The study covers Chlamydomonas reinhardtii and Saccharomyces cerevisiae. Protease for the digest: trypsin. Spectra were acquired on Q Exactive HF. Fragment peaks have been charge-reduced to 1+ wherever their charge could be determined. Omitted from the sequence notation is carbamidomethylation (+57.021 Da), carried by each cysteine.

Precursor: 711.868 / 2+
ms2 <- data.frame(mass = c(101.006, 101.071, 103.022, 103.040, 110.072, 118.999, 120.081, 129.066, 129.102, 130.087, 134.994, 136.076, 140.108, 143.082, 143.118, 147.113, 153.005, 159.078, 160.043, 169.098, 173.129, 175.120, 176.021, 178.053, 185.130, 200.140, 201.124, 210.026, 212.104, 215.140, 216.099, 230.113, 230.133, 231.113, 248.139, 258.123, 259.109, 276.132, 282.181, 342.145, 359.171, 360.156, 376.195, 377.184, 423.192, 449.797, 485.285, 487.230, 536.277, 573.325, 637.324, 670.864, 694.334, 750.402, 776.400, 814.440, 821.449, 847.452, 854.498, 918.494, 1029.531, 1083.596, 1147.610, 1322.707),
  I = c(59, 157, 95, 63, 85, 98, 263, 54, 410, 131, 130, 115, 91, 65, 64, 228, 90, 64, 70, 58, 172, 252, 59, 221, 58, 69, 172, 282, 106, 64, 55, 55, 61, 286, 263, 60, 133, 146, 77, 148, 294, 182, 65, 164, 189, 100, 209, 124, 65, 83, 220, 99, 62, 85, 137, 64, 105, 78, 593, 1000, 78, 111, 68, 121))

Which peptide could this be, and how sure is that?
{"QFTQPALTLM(ox)EK": "99%"}

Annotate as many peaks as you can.
918.494 -> y8, 854.498 -> y8-64, 129.102 -> y1-18, 359.171 -> b3-18, 120.081 -> imm. F, 248.139 -> a2, 147.113 -> y1, 637.324 -> y5, 423.192 -> y3, 360.156 -> b3-17, 377.184 -> b3, 101.071 -> a1, 276.132 -> b2, 259.109 -> b2-17, 130.087 -> y1-17, 487.230 -> b4-18, 212.104 -> int(TQ-18), 821.449 -> y7, 750.402 -> y6, 573.325 -> y5-64, 1029.531 -> y9-17, 282.181 -> int(PAL), 1147.610 -> y10, 536.277 -> y4, 215.140 -> int(LT), 258.123 -> b2-18, 169.098 -> int(PA), 185.130 -> int(AL), 230.113 -> int(TQ)

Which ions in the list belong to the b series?
b2 and b3.

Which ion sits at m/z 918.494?
m/z 918.494 is y8: the last 8 residues (PALTLMEK), charge 1+.

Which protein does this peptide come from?
Fatty acid synthase subunit beta (FAS1, P07149, Saccharomyces cerevisiae), residues 1775 to 1786.